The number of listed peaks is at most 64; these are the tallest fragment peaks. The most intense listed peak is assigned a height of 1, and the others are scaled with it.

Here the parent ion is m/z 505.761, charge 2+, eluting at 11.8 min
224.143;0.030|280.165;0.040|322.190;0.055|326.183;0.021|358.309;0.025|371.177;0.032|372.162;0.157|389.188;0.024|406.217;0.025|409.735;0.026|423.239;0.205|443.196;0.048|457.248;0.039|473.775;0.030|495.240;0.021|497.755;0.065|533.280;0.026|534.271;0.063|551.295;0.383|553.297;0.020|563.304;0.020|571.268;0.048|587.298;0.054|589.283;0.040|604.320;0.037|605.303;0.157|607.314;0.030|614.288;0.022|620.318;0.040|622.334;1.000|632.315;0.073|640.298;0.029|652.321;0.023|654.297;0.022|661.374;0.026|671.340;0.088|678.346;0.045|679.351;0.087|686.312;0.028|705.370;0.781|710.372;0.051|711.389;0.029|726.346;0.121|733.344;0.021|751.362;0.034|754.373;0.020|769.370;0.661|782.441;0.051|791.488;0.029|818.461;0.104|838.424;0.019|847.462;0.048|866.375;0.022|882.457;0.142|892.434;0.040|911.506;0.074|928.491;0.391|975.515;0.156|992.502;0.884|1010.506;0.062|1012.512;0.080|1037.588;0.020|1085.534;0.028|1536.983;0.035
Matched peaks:
322.19,y2
423.24,y3
551.30,y4
622.33,y5
769.37,y6
882.46,y7
389.19,b3
533.28,y4-H2O
534.27,y4-NH3
604.32,y5-H2O
605.30,y5-NH3
705.37,y6-CH4SO
751.36,y6-H2O
818.46,y7-CH4SO
224.14,b2-H2O
371.18,b3-H2O
372.16,b3-NH3
443.20,b4-NH3
Best candidate: QLM[Oxidation]AQTFR
Reliability: 0.99
Intensity explained: 55% | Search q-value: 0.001 | Observed mass: 1009.507 Da

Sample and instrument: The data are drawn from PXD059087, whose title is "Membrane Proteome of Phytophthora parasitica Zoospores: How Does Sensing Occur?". This one is from Phytophthora nicotianae. Sample conditions: material: zoospore flagella membrane fraction; time: zoospore stage; medium: V8 liquid medium, then 2% water agar for 7 days, zoospores released in water; extract: membrane-enriched (Mem-PER), SDS-PAGE gel band in-gel tryptic digest. The protein sample was treated with trypsin for digestion. Note that the instrument was timsTOF Pro.